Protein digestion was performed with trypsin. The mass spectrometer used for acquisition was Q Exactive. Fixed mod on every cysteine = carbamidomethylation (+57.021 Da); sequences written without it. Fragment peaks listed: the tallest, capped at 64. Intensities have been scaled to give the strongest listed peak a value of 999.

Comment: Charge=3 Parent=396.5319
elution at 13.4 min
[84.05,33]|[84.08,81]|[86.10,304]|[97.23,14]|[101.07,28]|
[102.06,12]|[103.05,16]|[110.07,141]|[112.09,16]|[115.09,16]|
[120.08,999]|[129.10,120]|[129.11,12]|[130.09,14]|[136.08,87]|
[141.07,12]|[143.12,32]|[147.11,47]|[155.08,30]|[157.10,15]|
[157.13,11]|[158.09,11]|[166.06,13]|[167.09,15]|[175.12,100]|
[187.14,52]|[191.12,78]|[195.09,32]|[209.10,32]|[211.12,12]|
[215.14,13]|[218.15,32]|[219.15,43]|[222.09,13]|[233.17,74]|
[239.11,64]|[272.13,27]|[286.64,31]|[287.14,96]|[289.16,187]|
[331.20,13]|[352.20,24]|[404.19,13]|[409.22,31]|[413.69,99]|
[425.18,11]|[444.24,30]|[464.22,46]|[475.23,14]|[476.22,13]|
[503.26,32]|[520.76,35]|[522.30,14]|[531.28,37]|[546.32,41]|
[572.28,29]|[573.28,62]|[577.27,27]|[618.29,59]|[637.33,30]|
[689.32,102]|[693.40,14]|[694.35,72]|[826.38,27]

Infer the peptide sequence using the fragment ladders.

From precursor m/z 396.5319 and charge 3+, the neutral mass comes to 1186.574 Da.

y ladder, read from the C-terminal end, beginning with water plus a proton (19.018):
y1 175.12: +156.10 = R
y2 289.16: +114.04 = N
y3 404.19: +115.03 = D
y4 503.26: +99.07 = V
y5 618.29: +115.03 = D
y6 689.32: +71.03 = A
y7 826.38: +137.06 = H
Step from the final y ion to the whole peptide (MH+): 361.20 = a gap, not read here

The steps fix (361.20 Da)HADVDNR, where a mass stands for residues that they leave open.

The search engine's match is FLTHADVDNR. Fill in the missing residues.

361.20: FLT, 361.200 by calculation
Total: 1186.573 Da calculated, 1186.574 Da from the precursor.

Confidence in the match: 99%
Fragment ions: y(1) (175.12), y(2) (289.16), y(3) (404.19), y(4) (503.26), y(5) (618.29), y(6) (689.32), y(7) (826.38), y(7)^2+ (413.69), y(8)^2+ (464.22), y(9)^2+ (520.76), y(1)-NH3 (158.09), y(2)-NH3 (272.13), a(2) (233.17), internal LT-CO (187.14), internal HA (209.10), internal TH-CO (211.12), internal LT (215.14), internal TH (239.11), internal LTH (352.20), internal THAD (425.18), imm L/I (86.10), imm H (110.07), imm R-NH3 (112.09), imm F (120.08)